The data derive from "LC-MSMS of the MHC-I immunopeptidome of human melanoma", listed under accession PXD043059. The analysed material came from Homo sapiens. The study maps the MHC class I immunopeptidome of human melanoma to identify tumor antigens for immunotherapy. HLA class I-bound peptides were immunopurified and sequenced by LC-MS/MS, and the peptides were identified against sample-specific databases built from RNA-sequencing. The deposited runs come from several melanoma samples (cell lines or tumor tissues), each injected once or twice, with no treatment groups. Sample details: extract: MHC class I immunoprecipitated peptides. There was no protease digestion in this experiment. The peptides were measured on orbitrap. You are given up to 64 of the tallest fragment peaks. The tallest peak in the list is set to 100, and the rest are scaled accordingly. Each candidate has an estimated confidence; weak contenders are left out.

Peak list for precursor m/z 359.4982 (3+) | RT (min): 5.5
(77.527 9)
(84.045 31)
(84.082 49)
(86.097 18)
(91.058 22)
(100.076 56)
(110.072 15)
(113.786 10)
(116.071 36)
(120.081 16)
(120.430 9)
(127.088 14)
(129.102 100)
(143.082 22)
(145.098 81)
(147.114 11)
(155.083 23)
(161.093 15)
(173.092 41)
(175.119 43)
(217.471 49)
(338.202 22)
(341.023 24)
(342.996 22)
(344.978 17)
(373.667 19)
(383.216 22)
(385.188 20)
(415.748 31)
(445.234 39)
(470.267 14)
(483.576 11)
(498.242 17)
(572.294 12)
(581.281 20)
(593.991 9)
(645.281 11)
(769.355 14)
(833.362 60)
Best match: ATASTM[+15.9949]DHAR
Match confidence: 0.99
Lower-ranked matches: none in contention
Formula: C41H69N15O17S
Error: +1.0 ppm
Share of listed intensity explained: 33%
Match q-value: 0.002
Protein match: Myelin basic protein (MBP, P02686)
Position in protein: 150-159
Taxon: Homo sapiens
Neutral mass: 1075.473 Da
What each peak is:
(77.527 9) = ?
(84.045 31) = ?
(84.082 49) = ?
(86.097 18) = ?
(91.058 22) = ?
(100.076 56) = ?
(110.072 15) = imm(H)
(113.786 10) = ?
(116.071 36) = ?
(120.081 16) = ?
(120.430 9) = ?
(127.088 14) = ?
(129.102 100) = ?
(143.082 22) = ?
(145.098 81) = a2
(147.114 11) = ?
(155.083 23) = b2-H2O
(161.093 15) = ?
(173.092 41) = b2
(175.119 43) = y1
(217.471 49) = ?
(338.202 22) = ?
(341.023 24) = ?
(342.996 22) = ?
(344.978 17) = ?
(373.667 19) = y6^2
(383.216 22) = y3
(385.188 20) = ?
(415.748 31) = ?
(445.234 39) = ?
(470.267 14) = ?
(483.576 11) = ?
(498.242 17) = y4
(572.294 12) = ?
(581.281 20) = y5-CH4SO
(593.991 9) = ?
(645.281 11) = y5
(769.355 14) = ?
(833.362 60) = y7